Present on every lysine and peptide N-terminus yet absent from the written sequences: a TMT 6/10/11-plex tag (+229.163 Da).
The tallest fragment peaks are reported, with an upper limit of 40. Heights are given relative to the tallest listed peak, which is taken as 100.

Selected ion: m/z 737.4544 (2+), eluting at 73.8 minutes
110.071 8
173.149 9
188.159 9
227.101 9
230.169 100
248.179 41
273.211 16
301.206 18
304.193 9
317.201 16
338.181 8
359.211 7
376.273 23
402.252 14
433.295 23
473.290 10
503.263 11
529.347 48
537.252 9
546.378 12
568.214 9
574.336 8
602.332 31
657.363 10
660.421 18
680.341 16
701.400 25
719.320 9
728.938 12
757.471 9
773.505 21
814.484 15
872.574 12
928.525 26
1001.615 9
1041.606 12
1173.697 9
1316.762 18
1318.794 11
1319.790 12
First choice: ATAEVLNIGK
Conf.: firm, 99%
Close rivals: none
Chemical formula: C60[13C]8H118N14[15N]2O19
Precursor mass error: -1.7 ppm
Intensity explained: 67%
Bonds covered: 9 of 9
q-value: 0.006
Protein match: Bifunctional phosphoribosylaminoimidazole carboxylase/phosphoribosylaminoimidazole succinocarboxamide synthetase (PAICS, P22234)
Protein's organism: Homo sapiens
Explained peaks:
110.071 8 ?
173.149 9 ?
188.159 9 ?
227.101 9 ?
230.169 100 intact tag
248.179 41 ?
273.211 16 a1+
301.206 18 b1+
304.193 9 ?
317.201 16 ?
338.181 8 ?
359.211 7 ?
376.273 23 y1+
402.252 14 b2+
433.295 23 y2+
473.290 10 b3+
503.263 11 ?
529.347 48 y3-NH3+
537.252 9 ?
546.378 12 y3+
568.214 9 ?
574.336 8 a4+
602.332 31 b4+
657.363 10 ?
660.421 18 y4+
680.341 16 ?
701.400 25 b5+
719.320 9 ?
728.938 12 precursor-NH3++
757.471 9 ?
773.505 21 y5+
814.484 15 b6+
872.574 12 y6+
928.525 26 b7+
1001.615 9 y7+
1041.606 12 b8+
1173.697 9 y9+
1316.762 18 ?
1318.794 11 ?
1319.790 12 ?

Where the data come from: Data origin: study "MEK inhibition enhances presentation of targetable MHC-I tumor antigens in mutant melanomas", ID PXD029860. Sample origin: Homo sapiens. Sample details: strain: SK-MEL-28; material: melanoma cells. The digest was prepared with trypsin. Which instrument and fragmentation? Orbitrap Exploris 480 and HCD.